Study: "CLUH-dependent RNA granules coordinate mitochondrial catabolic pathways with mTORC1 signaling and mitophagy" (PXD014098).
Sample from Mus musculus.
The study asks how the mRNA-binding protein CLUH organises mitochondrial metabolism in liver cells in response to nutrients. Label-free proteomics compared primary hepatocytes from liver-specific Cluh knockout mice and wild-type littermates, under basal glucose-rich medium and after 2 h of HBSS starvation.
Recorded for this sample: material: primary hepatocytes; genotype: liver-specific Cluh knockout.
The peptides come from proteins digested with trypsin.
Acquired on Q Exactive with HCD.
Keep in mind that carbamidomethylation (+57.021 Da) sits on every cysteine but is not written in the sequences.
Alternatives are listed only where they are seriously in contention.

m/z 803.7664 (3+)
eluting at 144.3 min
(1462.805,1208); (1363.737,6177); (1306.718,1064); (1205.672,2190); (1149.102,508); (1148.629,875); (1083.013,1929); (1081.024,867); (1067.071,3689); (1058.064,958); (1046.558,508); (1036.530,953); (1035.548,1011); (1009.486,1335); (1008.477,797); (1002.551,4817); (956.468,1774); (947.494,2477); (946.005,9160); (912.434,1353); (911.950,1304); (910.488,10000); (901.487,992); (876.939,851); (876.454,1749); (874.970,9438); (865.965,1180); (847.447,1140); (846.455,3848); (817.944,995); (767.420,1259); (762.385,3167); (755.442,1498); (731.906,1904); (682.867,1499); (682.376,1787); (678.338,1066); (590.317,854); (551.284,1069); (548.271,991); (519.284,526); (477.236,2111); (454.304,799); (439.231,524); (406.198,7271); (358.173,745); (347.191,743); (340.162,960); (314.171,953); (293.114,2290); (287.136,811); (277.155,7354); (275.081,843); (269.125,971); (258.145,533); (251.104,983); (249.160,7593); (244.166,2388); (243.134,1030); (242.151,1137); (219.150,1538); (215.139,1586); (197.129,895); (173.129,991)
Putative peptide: IYELAAGGTAVGTGLNTRIGFAEK
Est. probability: 99%
Other possibilities: none
Mass error: +3.1 ppm | Matched intensity: 75% | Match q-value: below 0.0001 | From protein: Fumarate hydratase, mitochondrial (Fh, P97807) | Location: 266-289 | Species: Mus musculus | Precursor neutral mass: 2408.277 Da | Residues the ladder does not order: I1-Y2, N16-I19, G20-F21, A22-K24
What each peak is: y3 +AEK at 347.191, y5 +GF at 551.284, y9 at 1035.548, y10 +L at 1148.629, y11 +G at 1205.672, y12 +T at 1306.718, y13 +G at 1363.737, y13 2+ at 682.376, y14 +V at 1462.805, y14 2+ at 731.906, y15 2+ +A at 767.420, y16 2+ +T at 817.944, y17 2+ +G at 846.455, y18 2+ +G at 874.970, y19 2+ +A at 910.488, y20 2+ +A at 946.005, y21 2+ +L at 1002.551, y22 2+ +E at 1067.071, b2 +IY at 277.155, b3 +E at 406.198, b4 +L at 519.284, b5 +A at 590.317, b9 at 876.454, b10 +A at 947.494, b11 +V at 1046.558, y2-H2O at 258.145, y4-NH3 at 477.236, y18-H2O 2+ at 865.965, y19-H2O 2+ at 901.487, y22-H2O 2+ at 1058.064, a2 at 249.160, internal EL-CO at 215.139, internal EL at 243.134, internal AGGT at 287.136, internal YE at 293.114, internal ELA at 314.171